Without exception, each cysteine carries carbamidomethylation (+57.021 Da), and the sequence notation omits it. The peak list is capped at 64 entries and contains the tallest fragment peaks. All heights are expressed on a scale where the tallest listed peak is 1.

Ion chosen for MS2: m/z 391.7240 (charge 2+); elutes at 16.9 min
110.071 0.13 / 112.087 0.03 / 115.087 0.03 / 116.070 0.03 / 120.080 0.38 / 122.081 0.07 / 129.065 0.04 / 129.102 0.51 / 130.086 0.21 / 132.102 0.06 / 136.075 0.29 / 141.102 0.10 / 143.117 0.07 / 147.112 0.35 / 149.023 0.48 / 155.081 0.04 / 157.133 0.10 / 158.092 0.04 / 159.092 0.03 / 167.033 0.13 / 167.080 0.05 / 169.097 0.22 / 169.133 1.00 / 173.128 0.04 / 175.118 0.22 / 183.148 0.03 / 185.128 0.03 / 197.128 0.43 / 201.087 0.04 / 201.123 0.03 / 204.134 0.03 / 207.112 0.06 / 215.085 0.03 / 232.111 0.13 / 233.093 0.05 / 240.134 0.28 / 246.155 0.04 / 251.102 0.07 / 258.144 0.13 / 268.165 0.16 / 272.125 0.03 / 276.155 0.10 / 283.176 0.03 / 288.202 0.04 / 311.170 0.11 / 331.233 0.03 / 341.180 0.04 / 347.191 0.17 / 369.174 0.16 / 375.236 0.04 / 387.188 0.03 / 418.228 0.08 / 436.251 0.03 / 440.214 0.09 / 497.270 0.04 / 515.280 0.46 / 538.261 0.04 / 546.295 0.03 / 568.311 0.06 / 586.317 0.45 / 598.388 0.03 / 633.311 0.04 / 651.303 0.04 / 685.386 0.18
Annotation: y1+ (147.11), y2+ (276.16), y3+ (347.19), y4+ (418.23), y5+ (515.28), y5++ (258.14), y6+ (586.32), y7+ (685.39), b2+ (197.13), b3+ (268.17), b5+ (436.25), y1-H2O+ (129.10), y1-NH3+ (130.09), y5-H2O+ (497.27), y6-H2O+ (568.31), a2+ (169.13), int. AP-CO (141.10), int. AP (169.10), int. AE (201.09), int. APA (240.13), int. AAE (272.13), int. APAA (311.17), int. PAAE (369.17)
Peptide candidates:
1) PVAPAAEK (prob. 0.99)
Calculated mass: 781.4334 Da
Error: +0.1 ppm
Share of listed intensity explained: 62%
Cleavages seen: 7 of 7
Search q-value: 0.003
Observed mass: 781.433 Da
Peptide ends: one end was not made by the enzyme

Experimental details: Ex vivo fecal microbiota cultured with drugs; proteins trypsin-digested; label-free nanoLC-MS/MS on C18 tip column, 1 h gradient, Orbitrap Exploris 480, DDA top-15 HCD. Sample details: organism: human gut metagenome; material: feces (ex vivo cultured gut microbiota). Protease: trypsin. Mass spectrometer Orbitrap Exploris 480, fragmentation HCD.